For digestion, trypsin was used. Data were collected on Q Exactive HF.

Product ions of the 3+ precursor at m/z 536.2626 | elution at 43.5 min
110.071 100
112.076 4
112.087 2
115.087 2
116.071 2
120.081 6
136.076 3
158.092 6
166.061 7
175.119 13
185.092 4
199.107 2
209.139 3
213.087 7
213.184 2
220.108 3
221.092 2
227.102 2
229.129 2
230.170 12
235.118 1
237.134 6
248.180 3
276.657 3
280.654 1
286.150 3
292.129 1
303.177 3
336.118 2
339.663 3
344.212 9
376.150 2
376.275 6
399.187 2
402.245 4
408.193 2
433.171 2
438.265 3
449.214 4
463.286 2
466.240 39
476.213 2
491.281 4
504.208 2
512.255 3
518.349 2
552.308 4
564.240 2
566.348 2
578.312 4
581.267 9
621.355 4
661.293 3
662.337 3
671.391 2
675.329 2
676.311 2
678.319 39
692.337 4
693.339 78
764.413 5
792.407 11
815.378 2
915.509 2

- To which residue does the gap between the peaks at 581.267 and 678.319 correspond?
  Observed 97.052, residue mass 97.053, matched to proline (P).

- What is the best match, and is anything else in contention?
  1) (+229.16)-NFSDVHPDYGAR - very high

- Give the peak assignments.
  110.071 is imm. H | 112.087 is imm. R-NH3 | 120.081 is imm. F | 136.076 is imm. Y | 158.092 is y1-NH3 | 175.119 is y1 | 185.092 is int(PD-CO) | 209.139 is int(VH-CO) | 213.087 is int(PD) | 221.092 is int(YG) | 229.129 is y2-NH3 | 230.170 is tag ion | 235.118 is int(HP) | 237.134 is int(VH) | 286.150 is y3-NH3 | 292.129 is int(YGA) | 303.177 is y3 | 336.118 is int(DYG) | 339.663 is y6++ | 344.212 is b1 | 376.150 is int(PDY) | 399.187 is y7-H2O++ | 408.193 is y7++ | 433.171 is int(PDYG) | 449.214 is y4-NH3 | 463.286 is a2 | 466.240 is y4 | 491.281 is b2 | 504.208 is int(PDYGA) | 564.240 is y5-NH3 | 578.312 is b3 | 581.267 is y5 | 661.293 is y6-NH3 | 675.329 is b4-H2O | 676.311 is b4-NH3 | 678.319 is y6 | 693.339 is b4 | 764.413 is a5 | 792.407 is b5 | 815.378 is y7

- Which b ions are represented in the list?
  b1, b2, b3, b4 and b5.

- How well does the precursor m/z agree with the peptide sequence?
  Calculation gives m/z 536.2652, hence an error of -4.9 ppm.

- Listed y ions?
  y1, y3, y4, y5, y6 and y7.